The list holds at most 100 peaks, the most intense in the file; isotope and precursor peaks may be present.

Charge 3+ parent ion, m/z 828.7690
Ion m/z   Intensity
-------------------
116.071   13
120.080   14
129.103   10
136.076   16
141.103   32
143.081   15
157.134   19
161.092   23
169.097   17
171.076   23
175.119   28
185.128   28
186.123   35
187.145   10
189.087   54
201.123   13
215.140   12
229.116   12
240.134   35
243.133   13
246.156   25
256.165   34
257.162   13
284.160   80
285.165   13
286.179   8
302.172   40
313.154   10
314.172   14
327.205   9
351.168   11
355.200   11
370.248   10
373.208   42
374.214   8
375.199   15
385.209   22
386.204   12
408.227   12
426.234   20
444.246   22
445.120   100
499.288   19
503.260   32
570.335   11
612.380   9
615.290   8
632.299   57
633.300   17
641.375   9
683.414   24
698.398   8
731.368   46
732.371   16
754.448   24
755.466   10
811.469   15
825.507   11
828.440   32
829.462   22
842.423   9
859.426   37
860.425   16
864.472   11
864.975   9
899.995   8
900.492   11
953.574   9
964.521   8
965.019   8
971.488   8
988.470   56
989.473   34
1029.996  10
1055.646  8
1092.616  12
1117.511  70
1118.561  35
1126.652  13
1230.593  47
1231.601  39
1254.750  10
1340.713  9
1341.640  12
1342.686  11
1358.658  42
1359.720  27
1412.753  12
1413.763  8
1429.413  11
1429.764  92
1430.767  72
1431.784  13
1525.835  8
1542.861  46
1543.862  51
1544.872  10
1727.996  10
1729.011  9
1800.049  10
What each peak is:
m/z 175.119: y1
m/z 246.156: y2
m/z 375.199: y3
m/z 503.260: y4
m/z 632.299: y5
m/z 731.368: y6
m/z 859.426: y7
m/z 988.470: y8
m/z 1117.511: y9
m/z 1230.593: y10
m/z 1358.658: y11
m/z 189.087: b2
m/z 302.172: b3
m/z 373.208: b4
m/z 444.246: b5
m/z 1126.652: b11
m/z 1341.640: y11-NH3
m/z 171.076: b2-H2O
m/z 284.160: b3-H2O
m/z 355.200: b4-H2O
m/z 426.234: b5-H2O
m/z 161.092: a2
m/z 143.081: internal AA
m/z 157.134: internal IA-CO
m/z 185.128: internal IA
m/z 187.145: internal TI-CO
m/z 201.123: internal VE-CO
m/z 215.140: internal TI
m/z 229.116: internal VE
m/z 243.133: internal LE
m/z 256.165: internal IAA
m/z 257.162: internal AK(+57.02)
m/z 286.179: internal TIA
m/z 314.172: internal ALE
m/z 370.248: internal AK(+57.02)I
m/z 385.209: internal AALE
m/z 386.204: internal EAK(+57.02)
m/z 499.288: internal LEAK(+57.02)
m/z 285.165: b3-H2O iso1
m/z 374.214: b4 iso1
m/z 633.300: y5 iso1
m/z 732.371: y6 iso1
m/z 860.425: y7 iso1
m/z 989.473: y8 iso1
m/z 1231.601: y10 iso1
Best candidate: STIAALEAK(+57.02)IAQLEEQVEQEAR
How sure: likely
Precursor neutral mass: 2483.285 Da

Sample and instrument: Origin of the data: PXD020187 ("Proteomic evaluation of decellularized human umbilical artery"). Taxonomy: Homo sapiens. Experimental condition: material: umbilical artery; treatment: decellularized (CHAPS then SDS detergent). For digestion, trypsin was used. Instrument: LTQ; fragmentation: HCD.